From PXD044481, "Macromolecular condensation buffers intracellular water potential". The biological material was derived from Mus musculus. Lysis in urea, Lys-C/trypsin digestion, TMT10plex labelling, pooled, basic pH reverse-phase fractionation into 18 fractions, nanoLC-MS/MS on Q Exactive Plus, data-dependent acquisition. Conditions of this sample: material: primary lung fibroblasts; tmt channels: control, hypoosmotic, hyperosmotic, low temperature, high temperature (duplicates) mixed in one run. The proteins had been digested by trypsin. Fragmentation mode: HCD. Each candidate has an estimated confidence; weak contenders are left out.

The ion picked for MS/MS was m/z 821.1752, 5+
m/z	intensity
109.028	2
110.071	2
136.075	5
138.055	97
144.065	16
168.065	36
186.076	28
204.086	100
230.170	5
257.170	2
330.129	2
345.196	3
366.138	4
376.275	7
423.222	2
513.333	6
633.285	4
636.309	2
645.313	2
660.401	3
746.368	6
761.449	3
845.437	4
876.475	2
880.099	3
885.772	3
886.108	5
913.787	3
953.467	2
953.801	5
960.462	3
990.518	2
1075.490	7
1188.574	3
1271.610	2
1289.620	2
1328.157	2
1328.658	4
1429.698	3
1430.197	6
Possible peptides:
* (+229.16)-DQC(+57.02)IVDDITYNVNDTFHK(+229.16) with an N-glycan of about 1445 Da, composition not settled, taking the precursor as the M+2 isotope peak 90%
Measured neutral mass: 4100.840 Da
Matched peaks:
204.086  ox HexNAc
138.055  ox HexNAc fragment
168.065  ox HexNAc-2H2O
186.076  ox HexNAc-H2O
144.065  ox HexNAc fragment
376.275  y1
1075.490  b7
513.333  y2
746.368  b4
1430.197  Y1(2+) isotope
886.108  Y0(3+) isotope
953.801  Y1(3+) isotope
136.075  immonium Y
230.170  tag ion
633.285  b3
1328.658  Y0(2+) isotope
366.138  ox HexHexNAc
845.437  b5
960.462  b6
761.449  y4
1188.574  b8
660.401  y3
345.196  b1
885.772  Y0(3+)
1429.698  Y1(2+)
257.170  y2(2+)
953.467  Y1(3+)
876.475  y5
1289.620  b9
1328.157  Y0(2+)
110.071  immonium H
330.129  internal-VDD
990.518  y6
1271.610  b9-H2O